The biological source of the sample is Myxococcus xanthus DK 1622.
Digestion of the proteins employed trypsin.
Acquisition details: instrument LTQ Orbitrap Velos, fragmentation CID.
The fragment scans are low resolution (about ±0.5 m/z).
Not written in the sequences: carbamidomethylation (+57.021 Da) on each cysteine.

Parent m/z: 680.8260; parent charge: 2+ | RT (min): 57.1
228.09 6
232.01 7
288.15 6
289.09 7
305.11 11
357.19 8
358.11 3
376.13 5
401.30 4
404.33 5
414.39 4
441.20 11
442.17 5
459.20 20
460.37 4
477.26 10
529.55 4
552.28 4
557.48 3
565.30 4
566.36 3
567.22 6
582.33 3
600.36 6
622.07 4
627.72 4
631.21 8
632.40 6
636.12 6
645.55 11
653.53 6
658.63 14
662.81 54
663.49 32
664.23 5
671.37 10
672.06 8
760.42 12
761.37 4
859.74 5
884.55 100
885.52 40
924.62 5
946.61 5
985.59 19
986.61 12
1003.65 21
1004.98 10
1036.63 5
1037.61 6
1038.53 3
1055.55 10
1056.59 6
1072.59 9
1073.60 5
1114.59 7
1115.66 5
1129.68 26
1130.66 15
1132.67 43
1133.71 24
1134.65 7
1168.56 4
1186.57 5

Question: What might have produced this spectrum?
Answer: {"ACGSTPEEQLLR": "99%"}

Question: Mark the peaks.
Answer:
232.01  b2
288.15  y2
289.09  b3
376.13  b4
401.30  y3
459.20  b5-H2O
460.37  b5-H2O 13C
477.26  b5
529.55  y4
645.55  y11 2+
658.63  y5
672.06  prec-H2O 2+
884.55  y7
885.52  y7 13C
985.59  y8
986.61  y8 13C
1055.55  b10-H2O or y9-NH3
1072.59  y9
1129.68  y10
1130.66  y10 13C
1168.56  b11-H2O
1186.57  b11

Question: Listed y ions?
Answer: y2, y3, y4, y5, y7, y8, y9, y10 and y11.

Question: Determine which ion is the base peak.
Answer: The peak at m/z 884.55 is assigned to y7, which represents the last 7 residues (PEEQLLR), charge 1+.

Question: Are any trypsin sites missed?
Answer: Zero missed sites.

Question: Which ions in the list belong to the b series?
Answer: b2, b3, b4, b5 and b11.